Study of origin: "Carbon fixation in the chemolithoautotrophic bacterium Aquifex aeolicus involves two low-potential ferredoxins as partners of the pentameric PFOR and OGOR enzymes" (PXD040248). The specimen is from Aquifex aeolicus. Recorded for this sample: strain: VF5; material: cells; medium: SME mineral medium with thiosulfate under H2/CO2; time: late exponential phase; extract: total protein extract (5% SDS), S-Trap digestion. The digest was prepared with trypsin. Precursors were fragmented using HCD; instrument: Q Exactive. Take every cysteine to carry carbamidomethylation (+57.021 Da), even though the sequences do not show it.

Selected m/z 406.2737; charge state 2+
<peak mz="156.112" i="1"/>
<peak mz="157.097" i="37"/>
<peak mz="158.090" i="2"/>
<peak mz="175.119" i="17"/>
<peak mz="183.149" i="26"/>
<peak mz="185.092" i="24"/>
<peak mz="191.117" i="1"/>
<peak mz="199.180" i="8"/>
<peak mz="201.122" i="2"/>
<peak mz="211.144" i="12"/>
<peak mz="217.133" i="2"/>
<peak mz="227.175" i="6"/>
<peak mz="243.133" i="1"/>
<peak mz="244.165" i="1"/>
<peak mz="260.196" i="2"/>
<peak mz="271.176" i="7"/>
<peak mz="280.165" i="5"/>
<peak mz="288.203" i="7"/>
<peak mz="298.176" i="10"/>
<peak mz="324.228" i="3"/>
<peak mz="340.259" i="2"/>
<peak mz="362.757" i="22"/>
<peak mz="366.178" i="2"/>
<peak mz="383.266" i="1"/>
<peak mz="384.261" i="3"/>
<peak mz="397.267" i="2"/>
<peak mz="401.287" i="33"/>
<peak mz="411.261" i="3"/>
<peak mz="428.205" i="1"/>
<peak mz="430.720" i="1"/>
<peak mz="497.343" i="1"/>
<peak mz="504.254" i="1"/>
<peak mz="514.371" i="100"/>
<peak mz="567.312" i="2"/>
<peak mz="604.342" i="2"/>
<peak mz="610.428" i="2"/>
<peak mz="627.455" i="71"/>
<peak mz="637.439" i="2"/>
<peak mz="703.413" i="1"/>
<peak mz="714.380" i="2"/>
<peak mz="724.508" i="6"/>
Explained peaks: 175.119 is y1, 288.203 is y2, 401.287 is y3, 514.371 is y4, 627.455 is y5, 724.508 is y6, 362.757 is y6++, 185.092 is b2, 298.176 is b3, 411.261 is b4, 158.090 is y1-NH3, 271.176 is y2-NH3, 384.261 is y3-NH3, 497.343 is y4-NH3, 610.428 is y5-NH3, 280.165 is b3-H2O, 157.097 is a2, 383.266 is a4, 397.267 is p-H2O++, 183.149 is internal PI-CO, 199.180 is internal IL-CO, 211.144 is internal PI, 227.175 is internal IL, 324.228 is internal PIL, 340.259 is internal ILI
Sequence: SPILILR
Assignment confidence: very strong
Modifications: none | Molecular formula: C38H70N10O9 | Explained intensity: 94% | Bond coverage: 6 of 6 | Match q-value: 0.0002 | Species: Aquifex aeolicus | Specificity: one end was not made by the enzyme | Order not shown by the fragments: none